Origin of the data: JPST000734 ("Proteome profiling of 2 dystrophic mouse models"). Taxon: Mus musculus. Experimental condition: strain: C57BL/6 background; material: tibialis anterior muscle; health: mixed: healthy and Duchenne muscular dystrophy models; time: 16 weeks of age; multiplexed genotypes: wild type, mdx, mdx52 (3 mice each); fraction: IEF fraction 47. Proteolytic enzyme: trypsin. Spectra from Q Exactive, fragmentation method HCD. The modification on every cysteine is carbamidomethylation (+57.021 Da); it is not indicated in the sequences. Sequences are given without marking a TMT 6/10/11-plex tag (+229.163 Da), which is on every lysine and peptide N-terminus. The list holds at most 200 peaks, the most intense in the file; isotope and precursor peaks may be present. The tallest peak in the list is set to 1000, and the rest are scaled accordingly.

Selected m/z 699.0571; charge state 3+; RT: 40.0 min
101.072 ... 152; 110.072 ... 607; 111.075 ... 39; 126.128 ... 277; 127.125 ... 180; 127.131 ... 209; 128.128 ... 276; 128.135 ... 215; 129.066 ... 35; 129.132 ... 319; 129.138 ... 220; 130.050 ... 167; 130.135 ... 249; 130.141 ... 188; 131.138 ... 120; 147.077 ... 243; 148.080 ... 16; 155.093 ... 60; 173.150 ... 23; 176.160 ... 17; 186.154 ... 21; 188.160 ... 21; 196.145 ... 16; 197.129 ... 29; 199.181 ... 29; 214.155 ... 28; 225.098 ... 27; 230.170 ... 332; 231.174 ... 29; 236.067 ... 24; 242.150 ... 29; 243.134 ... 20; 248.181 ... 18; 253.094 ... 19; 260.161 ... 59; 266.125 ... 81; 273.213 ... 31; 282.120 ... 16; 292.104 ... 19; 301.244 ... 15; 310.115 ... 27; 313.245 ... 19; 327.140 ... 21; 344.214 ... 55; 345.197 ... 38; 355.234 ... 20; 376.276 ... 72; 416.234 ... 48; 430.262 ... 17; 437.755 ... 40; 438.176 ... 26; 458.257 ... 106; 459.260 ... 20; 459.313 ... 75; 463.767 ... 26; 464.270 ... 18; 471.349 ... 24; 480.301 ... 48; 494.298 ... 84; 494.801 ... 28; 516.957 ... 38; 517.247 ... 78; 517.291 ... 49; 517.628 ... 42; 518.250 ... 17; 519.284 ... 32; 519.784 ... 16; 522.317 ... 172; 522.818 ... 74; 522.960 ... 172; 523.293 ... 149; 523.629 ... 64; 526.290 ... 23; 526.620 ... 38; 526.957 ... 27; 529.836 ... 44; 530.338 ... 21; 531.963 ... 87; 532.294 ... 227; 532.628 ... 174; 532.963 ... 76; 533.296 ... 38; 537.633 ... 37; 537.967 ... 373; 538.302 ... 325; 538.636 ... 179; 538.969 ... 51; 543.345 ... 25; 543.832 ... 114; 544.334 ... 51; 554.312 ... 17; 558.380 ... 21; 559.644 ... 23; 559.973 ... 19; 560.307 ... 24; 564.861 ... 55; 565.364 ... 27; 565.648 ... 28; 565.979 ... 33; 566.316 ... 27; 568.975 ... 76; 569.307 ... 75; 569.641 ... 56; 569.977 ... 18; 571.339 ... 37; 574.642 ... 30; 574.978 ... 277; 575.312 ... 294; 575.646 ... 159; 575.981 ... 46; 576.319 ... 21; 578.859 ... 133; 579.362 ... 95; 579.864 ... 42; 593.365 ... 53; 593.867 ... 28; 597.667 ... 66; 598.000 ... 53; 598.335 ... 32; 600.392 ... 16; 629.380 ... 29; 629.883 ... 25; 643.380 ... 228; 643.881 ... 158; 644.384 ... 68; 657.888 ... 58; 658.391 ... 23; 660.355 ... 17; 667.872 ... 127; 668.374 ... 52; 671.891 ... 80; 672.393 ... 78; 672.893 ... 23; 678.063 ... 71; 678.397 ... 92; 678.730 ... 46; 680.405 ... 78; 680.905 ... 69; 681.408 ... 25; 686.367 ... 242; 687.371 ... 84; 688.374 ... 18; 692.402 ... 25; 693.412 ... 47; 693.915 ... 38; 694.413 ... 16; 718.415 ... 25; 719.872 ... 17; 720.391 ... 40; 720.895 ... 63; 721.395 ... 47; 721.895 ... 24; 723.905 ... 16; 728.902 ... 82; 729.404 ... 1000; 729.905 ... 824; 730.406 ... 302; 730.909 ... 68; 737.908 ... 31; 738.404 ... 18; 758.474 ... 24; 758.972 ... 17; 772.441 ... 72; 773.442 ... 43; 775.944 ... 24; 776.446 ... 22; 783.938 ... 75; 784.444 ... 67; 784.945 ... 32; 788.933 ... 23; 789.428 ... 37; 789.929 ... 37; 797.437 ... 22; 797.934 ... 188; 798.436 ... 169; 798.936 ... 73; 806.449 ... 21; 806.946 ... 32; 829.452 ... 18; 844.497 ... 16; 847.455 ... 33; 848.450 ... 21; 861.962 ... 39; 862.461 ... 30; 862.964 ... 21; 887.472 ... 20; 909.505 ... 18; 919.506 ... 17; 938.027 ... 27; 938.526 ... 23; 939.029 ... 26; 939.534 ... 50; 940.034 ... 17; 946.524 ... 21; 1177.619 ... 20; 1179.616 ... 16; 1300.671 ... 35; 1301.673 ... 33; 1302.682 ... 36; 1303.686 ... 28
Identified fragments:
101.072	Imm-Q
110.072	Imm-H
111.075	Imm-H isotope
126.128	tag reporter
127.125	tag reporter
127.131	tag reporter
128.128	tag reporter
128.135	tag reporter
129.066	y1-H2O
129.132	tag reporter
129.138	tag reporter
130.135	tag reporter
130.141	tag reporter
131.138	tag reporter
147.077	y1
148.080	y1 isotope
225.098	int DH-CO
230.170	tag ion
231.174	tag ion isotope
242.150	y2-H2O
243.134	y2-NH3
253.094	int DH
260.161	y2
266.125	int HQ
310.115	int GDH
344.214	b1
355.234	y3-H2O
430.262	a2
438.176	int GDHQ
458.257	b2
459.260	b2 isotope
471.349	int KL
522.317	b5^2+
522.818	b5^2+ isotope
543.345	a3
554.312	b3-NH3
571.339	b3
578.859	b6^2+
579.362	b6^2+ isotope
579.864	b6^2+ 2nd isotope
600.392	int KLE
643.380	b7^2+
643.881	b7^2+ isotope
644.384	b7^2+ 2nd isotope
671.891	b8^2+
672.393	b8^2+ isotope
672.893	b8^2+ 2nd isotope
686.367	b4
687.371	b4 isotope
688.374	b4 2nd isotope
720.895	b9-NH3^2+
721.395	b9-NH3^2+ isotope
721.895	b9-NH3^2+ 2nd isotope
729.404	b9^2+
729.905	b9^2+ isotope
730.406	b9^2+ 2nd isotope
730.909	b9^2+ 3rd isotope
788.933	b10-H2O^2+
789.428	b10-NH3^2+
789.929	b10-NH3^2+ isotope
797.934	b10^2+
798.436	b10^2+ isotope
798.936	b10^2+ 2nd isotope
861.962	b11^2+
862.461	b11^2+ isotope
862.964	b11^2+ 2nd isotope
909.505	b12-H2O^2+
Rank 1: NNIDKLEGDHQLIQ, 99%
Theoretical neutral mass: 2094.1475 Da
Mass error: +0.9 ppm
Explained intensity: 55%
Bonds covered: 13 of 13
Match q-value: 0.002
Species: Mus musculus